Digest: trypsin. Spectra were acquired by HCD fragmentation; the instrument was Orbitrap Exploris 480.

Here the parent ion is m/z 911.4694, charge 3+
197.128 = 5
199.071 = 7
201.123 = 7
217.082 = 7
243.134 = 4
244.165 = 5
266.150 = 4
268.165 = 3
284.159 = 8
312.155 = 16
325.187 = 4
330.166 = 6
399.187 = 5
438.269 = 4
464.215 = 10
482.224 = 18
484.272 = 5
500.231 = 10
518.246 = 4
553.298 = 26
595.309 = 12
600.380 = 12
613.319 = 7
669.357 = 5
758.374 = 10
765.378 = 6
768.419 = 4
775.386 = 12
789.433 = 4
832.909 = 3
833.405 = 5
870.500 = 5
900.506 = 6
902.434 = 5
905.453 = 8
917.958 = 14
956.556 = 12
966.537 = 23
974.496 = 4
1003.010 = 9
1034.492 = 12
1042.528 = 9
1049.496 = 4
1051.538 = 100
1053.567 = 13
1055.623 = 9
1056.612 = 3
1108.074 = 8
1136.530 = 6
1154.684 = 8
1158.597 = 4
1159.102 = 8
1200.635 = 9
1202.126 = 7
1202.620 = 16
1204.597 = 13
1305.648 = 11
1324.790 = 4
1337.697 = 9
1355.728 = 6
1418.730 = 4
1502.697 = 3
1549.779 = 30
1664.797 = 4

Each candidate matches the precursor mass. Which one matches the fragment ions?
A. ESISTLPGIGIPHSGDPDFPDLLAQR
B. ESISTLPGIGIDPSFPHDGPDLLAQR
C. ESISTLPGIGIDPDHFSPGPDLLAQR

Answer C: ESISTLPGIGIDPDHFSPGPDLLAQR.

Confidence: firm
Explained peaks: y20^2+ = 1051.538, y14 = 1549.779, PGIGID internal = 553.298, y9 = 966.537, b3-H2O = 312.155, y23^2+ iso1 = 1202.620, y17^2+ = 917.958, y10 = 1053.567, y5 = 600.380, y14^2+ = 775.386, b5-H2O = 500.231, y12 = 1337.697, y20-H2O^2+ = 1042.528, y19^2+ = 1003.010, y11 = 1200.635, y21^2+ = 1108.074, y22^2+ iso1 = 1159.102, precursor-H2O^3+ = 905.453, b6-H2O = 613.319, b2 = 217.082, b2-H2O = 199.071, y23^2+ = 1202.126, b3 = 330.166, y15^2+ iso1 = 833.405, b4-H2O = 399.187, y12^2+ = 669.357, y22^2+ = 1158.597, y15 = 1664.797, PGIG internal = 325.187, b5 = 518.246, y18^2+ = 974.496, PGIGI internal = 438.269, y15^2+ = 832.909, LPG internal = 268.165
Likely interfering peptide: TVGFLTGIEFPVSENGR (2+, m/z 911.97): b2 = 201.123, y9 = 1034.492, y11 = 1204.597, y12 = 1305.648, y13 = 1418.730